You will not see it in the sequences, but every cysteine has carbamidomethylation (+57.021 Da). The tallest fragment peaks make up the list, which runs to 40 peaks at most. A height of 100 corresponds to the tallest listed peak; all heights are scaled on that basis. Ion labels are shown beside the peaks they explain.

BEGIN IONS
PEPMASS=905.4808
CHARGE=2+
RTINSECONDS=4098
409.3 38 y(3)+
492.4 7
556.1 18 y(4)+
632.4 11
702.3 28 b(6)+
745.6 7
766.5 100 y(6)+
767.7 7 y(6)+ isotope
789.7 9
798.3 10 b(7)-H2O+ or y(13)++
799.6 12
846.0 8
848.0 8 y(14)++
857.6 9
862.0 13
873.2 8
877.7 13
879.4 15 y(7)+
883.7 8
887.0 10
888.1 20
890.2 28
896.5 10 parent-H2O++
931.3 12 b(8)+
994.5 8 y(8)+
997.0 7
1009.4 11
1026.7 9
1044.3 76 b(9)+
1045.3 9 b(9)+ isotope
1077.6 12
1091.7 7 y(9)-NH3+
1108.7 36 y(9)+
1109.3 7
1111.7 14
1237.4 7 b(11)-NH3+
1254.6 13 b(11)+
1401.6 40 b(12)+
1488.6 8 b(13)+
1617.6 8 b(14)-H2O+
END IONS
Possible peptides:
1) DVQFLVNDLPLFSFR (prob. 99%)
Mods: none; Matched intensity: 67%; Observed mass: 1808.947 Da; Stretches of unproven order: V2-V6, P10-L11, F14-R15

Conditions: Source organism: Verticillium longisporum. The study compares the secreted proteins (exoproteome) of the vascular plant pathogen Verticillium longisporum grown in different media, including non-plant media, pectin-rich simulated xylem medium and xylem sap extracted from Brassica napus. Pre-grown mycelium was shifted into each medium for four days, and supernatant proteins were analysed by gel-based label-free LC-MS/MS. The digestion used trypsin. Measured on LTQ Orbitrap Velos (CID). Fragment m/z values are accurate only to about 0.5.